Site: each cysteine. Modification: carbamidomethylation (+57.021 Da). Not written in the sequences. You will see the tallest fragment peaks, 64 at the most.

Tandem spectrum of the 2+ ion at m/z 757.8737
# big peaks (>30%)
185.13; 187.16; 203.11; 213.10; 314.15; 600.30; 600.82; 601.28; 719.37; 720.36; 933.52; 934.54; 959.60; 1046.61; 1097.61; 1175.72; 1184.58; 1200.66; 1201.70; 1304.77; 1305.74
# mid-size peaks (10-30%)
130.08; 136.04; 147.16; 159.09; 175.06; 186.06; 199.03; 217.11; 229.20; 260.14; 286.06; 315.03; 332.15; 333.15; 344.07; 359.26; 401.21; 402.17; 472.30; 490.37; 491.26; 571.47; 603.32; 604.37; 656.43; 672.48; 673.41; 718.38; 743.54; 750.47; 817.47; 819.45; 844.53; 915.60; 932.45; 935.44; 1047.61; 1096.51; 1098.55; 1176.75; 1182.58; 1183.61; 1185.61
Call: DAEPGMTHIITAMK 90%
Modifications: none
Chemical formula: C64H107N17O21S2
Mass error: +3.9 ppm
Cleavages seen: 4 of 13
Protein match: Homoserine dehydrogenase (Nmar_0696, A9A4A3)
Position in protein: 101-114
Precursor neutral mass: 1513.733 Da
Order taken from the database: D1-A2, P4-M6, T7-M13
Explained peaks:
130.08  y1-NH3
147.16  y1
159.09  a2
187.16  b2
260.14  y2-H2O
332.15  y3-NH3
600.30  y11++
601.28  b6
1182.58  y11-NH3
1183.61  y11-NH3 M+1

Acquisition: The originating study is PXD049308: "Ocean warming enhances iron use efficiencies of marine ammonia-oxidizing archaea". Species sampled: Nitrosopumilus maritimus SCM1. Sample details: strain: SCM1; material: whole cells; medium: trace metal clean medium with 1 mM ammonia. The sample was digested using trypsin. Tandem mass spectra were obtained on Orbitrap Fusion. Fragment masses are of low resolution, good to about 0.5 m/z.